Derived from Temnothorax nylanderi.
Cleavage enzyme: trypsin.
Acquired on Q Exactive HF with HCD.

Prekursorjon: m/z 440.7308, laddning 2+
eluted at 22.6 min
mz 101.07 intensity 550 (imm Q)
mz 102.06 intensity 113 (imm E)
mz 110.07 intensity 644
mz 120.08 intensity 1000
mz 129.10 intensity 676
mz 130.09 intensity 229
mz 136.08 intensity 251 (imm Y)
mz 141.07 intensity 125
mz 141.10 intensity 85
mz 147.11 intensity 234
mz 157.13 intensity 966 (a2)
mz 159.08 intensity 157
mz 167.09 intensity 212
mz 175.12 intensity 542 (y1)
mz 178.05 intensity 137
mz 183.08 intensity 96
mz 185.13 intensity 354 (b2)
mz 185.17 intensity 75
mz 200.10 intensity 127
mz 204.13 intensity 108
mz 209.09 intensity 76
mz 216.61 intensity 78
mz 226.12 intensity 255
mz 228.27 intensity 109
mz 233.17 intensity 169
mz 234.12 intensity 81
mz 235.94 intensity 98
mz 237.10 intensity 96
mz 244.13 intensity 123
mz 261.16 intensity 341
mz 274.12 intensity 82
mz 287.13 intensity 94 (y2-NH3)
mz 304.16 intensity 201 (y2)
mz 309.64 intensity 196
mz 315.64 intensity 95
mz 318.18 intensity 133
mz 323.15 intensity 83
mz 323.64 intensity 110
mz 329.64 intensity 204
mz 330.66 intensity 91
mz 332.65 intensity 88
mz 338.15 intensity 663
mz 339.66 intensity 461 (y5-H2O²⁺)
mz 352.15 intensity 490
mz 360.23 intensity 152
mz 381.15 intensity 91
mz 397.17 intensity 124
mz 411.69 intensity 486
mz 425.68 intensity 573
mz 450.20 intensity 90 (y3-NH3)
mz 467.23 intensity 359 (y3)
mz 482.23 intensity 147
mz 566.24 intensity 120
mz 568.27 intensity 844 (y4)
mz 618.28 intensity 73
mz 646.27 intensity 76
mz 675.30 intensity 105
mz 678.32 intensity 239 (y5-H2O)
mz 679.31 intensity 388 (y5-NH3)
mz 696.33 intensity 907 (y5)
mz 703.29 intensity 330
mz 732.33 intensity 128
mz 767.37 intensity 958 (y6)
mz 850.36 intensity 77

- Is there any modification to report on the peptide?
  Nope.

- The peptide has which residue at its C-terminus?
  It is arginine (R).

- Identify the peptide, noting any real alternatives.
  LAQTYER
Probability: 99%

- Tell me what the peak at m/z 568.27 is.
  m/z 568.27 is assigned as y4, that is, the last 4 residues (TYER), charge 1+.

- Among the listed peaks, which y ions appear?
  y1, y2, y3, y4, y5 and y6.

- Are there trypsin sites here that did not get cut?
  Missed cleavages: none.